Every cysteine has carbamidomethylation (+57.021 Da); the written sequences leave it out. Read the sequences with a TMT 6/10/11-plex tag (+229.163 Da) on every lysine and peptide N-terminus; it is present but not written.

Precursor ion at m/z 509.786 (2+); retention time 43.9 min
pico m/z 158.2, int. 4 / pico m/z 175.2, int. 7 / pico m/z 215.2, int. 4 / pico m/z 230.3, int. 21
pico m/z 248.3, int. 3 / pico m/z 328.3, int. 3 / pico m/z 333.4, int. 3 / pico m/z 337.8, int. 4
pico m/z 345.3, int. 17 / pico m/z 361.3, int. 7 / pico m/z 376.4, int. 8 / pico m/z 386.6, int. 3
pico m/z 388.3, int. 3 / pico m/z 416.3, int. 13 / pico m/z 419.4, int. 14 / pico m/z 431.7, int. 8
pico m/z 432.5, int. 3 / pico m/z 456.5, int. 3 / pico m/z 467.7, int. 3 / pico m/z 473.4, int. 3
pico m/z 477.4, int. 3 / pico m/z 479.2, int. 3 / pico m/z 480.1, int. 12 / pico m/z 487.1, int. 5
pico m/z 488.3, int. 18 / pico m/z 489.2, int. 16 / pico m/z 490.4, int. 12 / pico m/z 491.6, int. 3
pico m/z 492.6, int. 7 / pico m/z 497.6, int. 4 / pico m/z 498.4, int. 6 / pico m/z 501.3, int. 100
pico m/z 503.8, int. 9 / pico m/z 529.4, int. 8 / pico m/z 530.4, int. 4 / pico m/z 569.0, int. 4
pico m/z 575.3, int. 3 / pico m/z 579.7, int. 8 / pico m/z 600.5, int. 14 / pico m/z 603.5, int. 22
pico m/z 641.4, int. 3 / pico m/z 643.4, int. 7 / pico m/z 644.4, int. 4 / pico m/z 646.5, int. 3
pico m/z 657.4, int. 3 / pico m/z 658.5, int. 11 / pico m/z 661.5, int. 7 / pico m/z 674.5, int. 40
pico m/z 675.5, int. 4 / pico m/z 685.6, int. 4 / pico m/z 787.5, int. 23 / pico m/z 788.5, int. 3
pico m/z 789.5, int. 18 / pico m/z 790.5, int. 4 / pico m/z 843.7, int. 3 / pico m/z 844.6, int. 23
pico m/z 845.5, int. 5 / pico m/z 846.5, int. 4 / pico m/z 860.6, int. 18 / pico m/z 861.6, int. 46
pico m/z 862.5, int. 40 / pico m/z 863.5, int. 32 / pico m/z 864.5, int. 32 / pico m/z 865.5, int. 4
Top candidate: MQNALGR
Est. probability: 0.99
Other contenders: none close
Formula: C39[13C]4H76N13[15N]O12S
Monoisotopic mass: 1017.5592 Da
Explained intensity: 40%
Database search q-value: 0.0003
Protein match: Polypeptide N-acetylgalactosaminyltransferase 5 (GALNT5, Q7Z7M9)
Observed mass: 1017.557 Da
Order not fixed by the main ion series: Q2-N3
Peak identities: y1 175.2, y3 345.3, y4 416.3, y6 658.5, b1 361.3, b3 603.5, b4 674.5, b5 787.5, b6 844.6, y1-NH3 158.2, y2-NH3 215.2, y3-NH3 328.3, y6-NH3 641.4, b4-NH3 657.4, a1 333.4, a4 646.5, precursor-H2O(2+) 501.3, b4 iso1 675.5, b5 iso1 788.5, b6 iso1 845.5

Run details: Origin (species): Homo sapiens. Proteins were proteolysed with trypsin. For these measurements the instrument was Orbitrap Fusion Lumos and fragmentation was done by CID. Fragment m/z values are accurate only to about 0.5.